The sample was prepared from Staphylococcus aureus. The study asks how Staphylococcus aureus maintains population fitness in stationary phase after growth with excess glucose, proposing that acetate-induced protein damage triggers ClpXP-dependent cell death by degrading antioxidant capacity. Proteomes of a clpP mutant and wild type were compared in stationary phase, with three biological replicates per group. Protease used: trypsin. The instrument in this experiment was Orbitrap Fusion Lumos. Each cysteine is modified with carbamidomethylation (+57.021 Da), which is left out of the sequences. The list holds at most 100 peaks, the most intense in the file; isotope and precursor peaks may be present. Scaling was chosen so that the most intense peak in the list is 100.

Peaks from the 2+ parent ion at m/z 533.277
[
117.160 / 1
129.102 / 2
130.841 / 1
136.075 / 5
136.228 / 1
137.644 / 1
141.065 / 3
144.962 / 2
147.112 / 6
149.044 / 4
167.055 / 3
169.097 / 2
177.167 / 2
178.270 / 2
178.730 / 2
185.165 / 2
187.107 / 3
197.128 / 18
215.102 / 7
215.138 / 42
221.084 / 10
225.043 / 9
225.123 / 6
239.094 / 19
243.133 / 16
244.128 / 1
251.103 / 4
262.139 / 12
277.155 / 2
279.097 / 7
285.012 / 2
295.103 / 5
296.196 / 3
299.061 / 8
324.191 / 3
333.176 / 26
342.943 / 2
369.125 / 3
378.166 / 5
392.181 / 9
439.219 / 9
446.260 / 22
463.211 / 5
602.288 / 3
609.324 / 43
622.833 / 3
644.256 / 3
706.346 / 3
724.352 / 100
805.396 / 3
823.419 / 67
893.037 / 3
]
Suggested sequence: ELVDYLADK
Chance of being right: 0.99
Molecular formula: C48H76N10O17; Monoisotopic mass: 1064.5390 Da; Share of listed intensity explained: 76%; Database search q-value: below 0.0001; Source protein: Glucose-6-phosphate isomerase (pgi, P64194); Location: 122-130; Neutral mass: 1064.539 Da
Labelled peaks:
y1-H2O 129.102
imm(Y) 136.075
y1 147.112
internal VD-CO 187.107
internal VD 215.102
a2 215.138
b2-H2O 225.123
b2 243.133
y2-H2O 244.128
internal DY-CO 251.103
y2 262.139
internal YL 277.155
internal DY 279.097
b3-H2O 324.191
y3 333.176
internal VDY 378.166
internal DYL 392.181
b4-H2O 439.219
y4 446.260
y5 609.324
y6-H2O 706.346
y6 724.352
y7 823.419